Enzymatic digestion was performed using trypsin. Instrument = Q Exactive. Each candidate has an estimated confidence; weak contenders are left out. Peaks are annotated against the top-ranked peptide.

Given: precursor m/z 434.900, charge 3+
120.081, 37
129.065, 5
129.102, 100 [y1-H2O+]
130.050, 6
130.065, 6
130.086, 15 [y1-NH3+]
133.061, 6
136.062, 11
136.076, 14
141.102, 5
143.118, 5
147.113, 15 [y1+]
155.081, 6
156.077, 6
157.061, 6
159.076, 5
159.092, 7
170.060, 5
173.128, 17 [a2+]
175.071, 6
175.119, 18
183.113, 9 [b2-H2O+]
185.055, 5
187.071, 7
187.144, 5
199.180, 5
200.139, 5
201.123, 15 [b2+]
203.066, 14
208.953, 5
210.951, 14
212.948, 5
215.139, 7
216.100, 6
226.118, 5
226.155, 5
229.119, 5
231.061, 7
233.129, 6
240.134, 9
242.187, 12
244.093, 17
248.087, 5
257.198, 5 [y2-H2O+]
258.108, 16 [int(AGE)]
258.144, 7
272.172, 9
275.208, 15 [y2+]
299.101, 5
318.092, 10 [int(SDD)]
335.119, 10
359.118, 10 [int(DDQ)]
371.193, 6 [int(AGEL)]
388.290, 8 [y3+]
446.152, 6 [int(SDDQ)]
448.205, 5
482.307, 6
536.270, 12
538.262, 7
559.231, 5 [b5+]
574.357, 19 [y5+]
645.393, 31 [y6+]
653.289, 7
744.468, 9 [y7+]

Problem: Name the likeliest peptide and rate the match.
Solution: LSDDQVAGELKK
P(correct): 99%

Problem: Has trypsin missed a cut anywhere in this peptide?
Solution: Count: 1. Location: after K11.

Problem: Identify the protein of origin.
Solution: Vacuolar ATP synthase subunit E (AA0117_g8724, A0A177E0G0, Alternaria alternata), residues 7 to 18.

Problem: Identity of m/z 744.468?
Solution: Identity of m/z 744.468: y7+ - the last 7 residues (VAGELKK), charge 1+.